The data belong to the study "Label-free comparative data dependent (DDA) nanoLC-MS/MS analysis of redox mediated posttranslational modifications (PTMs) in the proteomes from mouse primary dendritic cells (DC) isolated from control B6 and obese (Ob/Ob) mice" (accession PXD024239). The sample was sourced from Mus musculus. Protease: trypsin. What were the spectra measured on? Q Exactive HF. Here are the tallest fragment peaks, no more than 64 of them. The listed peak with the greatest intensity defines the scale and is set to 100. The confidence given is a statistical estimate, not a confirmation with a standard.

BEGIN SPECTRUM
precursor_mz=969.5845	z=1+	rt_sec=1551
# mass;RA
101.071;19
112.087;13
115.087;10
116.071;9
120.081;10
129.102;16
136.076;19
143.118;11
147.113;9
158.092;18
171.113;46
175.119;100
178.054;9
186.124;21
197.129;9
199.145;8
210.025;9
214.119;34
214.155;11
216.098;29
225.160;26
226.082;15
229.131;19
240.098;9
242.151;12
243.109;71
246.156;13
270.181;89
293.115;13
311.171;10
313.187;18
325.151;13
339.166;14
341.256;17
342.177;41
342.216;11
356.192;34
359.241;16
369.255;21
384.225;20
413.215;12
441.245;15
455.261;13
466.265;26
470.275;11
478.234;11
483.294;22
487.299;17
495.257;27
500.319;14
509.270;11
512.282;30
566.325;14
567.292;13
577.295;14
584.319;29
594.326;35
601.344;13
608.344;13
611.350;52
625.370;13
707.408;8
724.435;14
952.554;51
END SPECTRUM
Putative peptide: VAVVNQIAR
Chance of being right: 0.99
Mods: none
Chemical formula: C42H76N14O12
Theoretical neutral mass: 968.5767 Da
Mass error: +0.5 ppm
Matched intensity: 65%
Backbone bonds with an ion: 7 of 8
Source protein: Spectrin beta chain, non-erythrocytic 1 (Sptbn1, Q62261)
Position in protein: 905-913
Taxon: Mus musculus
Precursor neutral mass: 968.577 Da
Order not fixed by the main ion series: V1-A2
Identified fragments: 101.071 imm. Q, 112.087 imm. R-NH3, 143.118 a2, 171.113 b2, 175.119 y1, 186.124 internal-VN-CO, 199.145 internal-VV, 214.119 internal-VN, 214.155 internal-QI-CO, 242.151 internal-QI, 243.109 internal-NQ, 246.156 y2, 270.181 b3, 313.187 internal-VVN, 342.177 internal-VNQ, 356.192 internal-NQI, 359.241 y3, 384.225 internal-AVVN, 441.245 internal-VVNQ, 455.261 internal-VNQI, 466.265 b5-NH3, 470.275 y4-NH3, 483.294 b5, 487.299 y4, 584.319 y5-NH3, 594.326 b6-NH3, 601.344 y5, 611.350 b6, 707.408 b7-NH3, 724.435 b7, 952.554 precursor-NH3